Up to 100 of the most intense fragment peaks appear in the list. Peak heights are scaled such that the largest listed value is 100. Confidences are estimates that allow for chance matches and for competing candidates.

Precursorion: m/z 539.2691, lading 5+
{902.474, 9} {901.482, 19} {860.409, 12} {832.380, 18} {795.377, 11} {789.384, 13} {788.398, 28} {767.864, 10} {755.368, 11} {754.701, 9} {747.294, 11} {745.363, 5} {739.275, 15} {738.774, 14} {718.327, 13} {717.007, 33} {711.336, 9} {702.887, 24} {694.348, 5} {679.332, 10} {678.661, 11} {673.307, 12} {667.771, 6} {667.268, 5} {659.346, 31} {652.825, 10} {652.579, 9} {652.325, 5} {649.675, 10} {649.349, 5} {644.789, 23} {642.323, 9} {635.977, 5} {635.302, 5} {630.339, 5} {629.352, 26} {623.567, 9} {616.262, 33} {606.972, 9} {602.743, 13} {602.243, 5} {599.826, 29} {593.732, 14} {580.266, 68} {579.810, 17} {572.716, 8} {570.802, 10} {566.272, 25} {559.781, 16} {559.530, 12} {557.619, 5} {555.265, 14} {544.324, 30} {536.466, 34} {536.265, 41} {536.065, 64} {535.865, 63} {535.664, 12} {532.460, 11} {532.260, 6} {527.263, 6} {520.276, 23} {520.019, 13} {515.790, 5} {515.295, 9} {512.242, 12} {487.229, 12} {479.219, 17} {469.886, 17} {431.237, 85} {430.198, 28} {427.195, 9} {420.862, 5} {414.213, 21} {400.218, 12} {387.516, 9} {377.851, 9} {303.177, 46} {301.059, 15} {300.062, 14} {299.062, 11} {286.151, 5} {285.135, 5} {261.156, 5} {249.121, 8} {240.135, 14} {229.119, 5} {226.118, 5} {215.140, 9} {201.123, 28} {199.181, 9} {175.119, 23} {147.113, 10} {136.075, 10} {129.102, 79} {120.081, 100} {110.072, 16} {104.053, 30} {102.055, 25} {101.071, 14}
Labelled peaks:
y1 175.119
y2 303.177
y3 431.237
y4 544.324
y5 659.346
y6 788.398
y7 901.482
y8++ 515.295
y9++ 579.810
y10++ 629.352
y11++ 702.887
y13+++ 557.619
y15+++ 649.349
b4 487.229
b5 616.262
b6 747.294
b9++ 580.266
b10++ 644.789
b10+++ 430.198
b11++ 718.327
b11+++ 479.219
b12++ 767.864
b12+++ 512.242
b13++ 832.380
b13+++ 555.265
b16+++ 678.661
b17+++ 717.007
b18+++ 754.701
y2-NH3 286.151
y3-NH3 414.213
y5-NH3 642.323
y9-H2O++ 570.802
precursor-H2O^5 535.664
precursor-NH3^5 535.865
int VE-CO 201.123
int VE 229.119
int FH 285.135
immonium Q 101.071
immonium E 102.055
immonium M 104.053
immonium H 110.072
immonium F 120.081
precursor-NH3^5 iso1 536.065
precursor-NH3^5 iso2 536.265
precursor-NH3^5 iso3 536.466
Ranked matches: {"SNREEMKFHEFVEKLQ(+0.98)DIQQR": "high"}
Modified residues: deamidation on Q16
Mass error: +0.6 ppm
Protein: Hypoxia-inducible factor 1-alpha inhibitor (HIF1AN, Q9NWT6)
Neutral mass: 2691.309 Da
Residues whose order the peaks leave open: S1-E4, K7-F8

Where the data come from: Taxonomy: Homo sapiens. Sample conditions: strain: HEK293T; medium: DMEM with 10% fetal calf serum and 2 mM glutamine; method: Q Exactive, HCD, label-free. Cleaved with trypsin. Precursor fragmentation: HCD.